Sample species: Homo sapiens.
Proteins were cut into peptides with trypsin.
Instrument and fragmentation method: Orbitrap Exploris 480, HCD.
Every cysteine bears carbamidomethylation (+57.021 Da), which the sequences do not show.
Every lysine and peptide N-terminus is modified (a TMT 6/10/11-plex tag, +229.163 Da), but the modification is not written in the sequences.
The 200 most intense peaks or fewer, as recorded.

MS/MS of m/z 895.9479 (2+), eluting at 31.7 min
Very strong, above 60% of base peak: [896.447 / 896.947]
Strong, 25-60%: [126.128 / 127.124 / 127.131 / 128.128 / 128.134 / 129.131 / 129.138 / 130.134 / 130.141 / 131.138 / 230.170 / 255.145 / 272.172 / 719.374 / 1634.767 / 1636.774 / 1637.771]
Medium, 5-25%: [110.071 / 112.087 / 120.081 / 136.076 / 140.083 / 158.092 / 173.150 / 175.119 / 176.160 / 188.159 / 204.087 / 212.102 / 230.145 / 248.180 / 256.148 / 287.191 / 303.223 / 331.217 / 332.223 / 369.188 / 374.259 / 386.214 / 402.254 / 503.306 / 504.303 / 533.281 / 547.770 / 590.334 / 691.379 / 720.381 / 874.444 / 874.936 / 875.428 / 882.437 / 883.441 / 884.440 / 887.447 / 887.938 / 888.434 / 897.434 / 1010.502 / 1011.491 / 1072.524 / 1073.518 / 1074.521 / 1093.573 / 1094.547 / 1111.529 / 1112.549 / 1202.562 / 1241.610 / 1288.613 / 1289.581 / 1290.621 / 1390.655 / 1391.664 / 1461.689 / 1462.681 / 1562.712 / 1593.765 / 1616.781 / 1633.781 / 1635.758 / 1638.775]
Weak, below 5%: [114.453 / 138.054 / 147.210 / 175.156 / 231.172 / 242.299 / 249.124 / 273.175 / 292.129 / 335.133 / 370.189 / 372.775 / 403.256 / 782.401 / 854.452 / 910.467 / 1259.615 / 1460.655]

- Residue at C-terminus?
  Arginine [R].

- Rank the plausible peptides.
  TATSEYQTFFNPR
Confidence in the match: 0.99

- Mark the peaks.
  112.087,Imm-R-NH3
120.081,Imm-F
126.128,tag reporter
127.124,tag reporter
127.131,tag reporter
128.128,tag reporter
128.134,tag reporter
129.131,tag reporter
129.138,tag reporter
130.134,tag reporter
130.141,tag reporter
131.138,tag reporter
136.076,Imm-Y
158.092,y(1)-NH3
175.119,y(1)
212.102,internal NP
230.170,cleaved tag
231.172,cleaved tag 13C
249.124,internal TF
255.145,y(2)-NH3
256.148,y(2)-NH3 13C
272.172,y(2)
273.175,y(2) 13C
292.129,internal YQ
303.223,a(1)
331.217,b(1)
332.223,b(1) 13C
369.188,y(3)-NH3
370.189,y(3)-NH3 13C
374.259,a(2)
386.214,y(3)
402.254,b(2)
403.256,b(2) 13C
503.306,b(3)
533.281,y(4)
590.334,b(4)
691.379,a(5)
719.374,b(5)
720.381,b(5) 13C
882.437,b(6)
883.441,b(6) 13C
884.440,b(6) 13C2
887.447,precursor-NH3^2
1010.502,b(7)
1072.524,y(8)
1111.529,b(8)
1288.613,y(10)
1460.655,y(12)
1616.781,b(12)

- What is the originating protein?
  Prothrombin (F2, P00734), residues 315 to 327.

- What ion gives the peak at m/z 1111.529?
  m/z 1111.529 corresponds to b(8), i.e. the first 8 residues (TATSEYQT), charge 1+.

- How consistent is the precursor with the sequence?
  That is an error of -1.4 ppm, since the calculated m/z is 895.9492.

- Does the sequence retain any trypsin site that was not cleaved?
  None present.